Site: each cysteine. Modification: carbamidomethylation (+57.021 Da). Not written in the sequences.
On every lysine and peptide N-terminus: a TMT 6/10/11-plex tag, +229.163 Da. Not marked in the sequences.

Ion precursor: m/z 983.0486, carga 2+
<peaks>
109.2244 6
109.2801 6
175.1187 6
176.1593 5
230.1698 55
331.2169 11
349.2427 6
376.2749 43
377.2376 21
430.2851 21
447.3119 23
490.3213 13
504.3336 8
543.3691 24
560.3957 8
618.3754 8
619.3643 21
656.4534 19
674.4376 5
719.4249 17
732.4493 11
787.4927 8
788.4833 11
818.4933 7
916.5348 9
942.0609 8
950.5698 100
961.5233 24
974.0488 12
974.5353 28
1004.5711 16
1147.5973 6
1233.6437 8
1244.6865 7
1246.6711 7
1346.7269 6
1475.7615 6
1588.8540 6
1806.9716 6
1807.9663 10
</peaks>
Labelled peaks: [(376.2749, "y1"), (504.3336, "y2"), (618.3754, "y3"), (719.4249, "y4"), (818.4933, "y5"), (1004.5711, "y6"), (1233.6437, "y8"), (1346.7269, "y9"), (1475.7615, "y10"), (1588.8540, "y11"), (377.2376, "b1"), (490.3213, "b2"), (619.3643, "b3"), (732.4493, "b4"), (961.5233, "b6"), (1147.5973, "b7"), (1246.6711, "b8"), (349.2427, "a1"), (974.0488, "parent-H2O++"), (974.5353, "parent-NH3++"), (230.1698, "cleaved tag")]
Putative peptide: FIELNDWVTNQK
Assignment confidence: 99%
Modifications: only the fixed ones; Monoisotopic mass: 1964.0773 Da; Mass error: +2.7 ppm; Share of listed intensity explained: 53%; Bonds covered: 10 of 11; Measured neutral mass: 1964.083 Da; Order taken from the database: N5-D6
Probable co-eluting peptide: TVILMEM(ox)INNIAK (2+), giving b2 430.2851, y2 447.3119, b3 543.3691, y3 560.3957, b4 656.4534, y4 674.4376, b5 787.4927, y5 788.4833, b6 916.5348

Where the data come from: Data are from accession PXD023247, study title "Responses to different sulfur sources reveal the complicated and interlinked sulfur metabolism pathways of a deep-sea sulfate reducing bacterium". Sample organism: Oceanidesulfovibrio marinus. Conditions of this sample: run type: fraction series; strain: CS1; material: cells. Proteins were subjected to digestion with trypsin. Run on Q Exactive Plus, fragmented with HCD.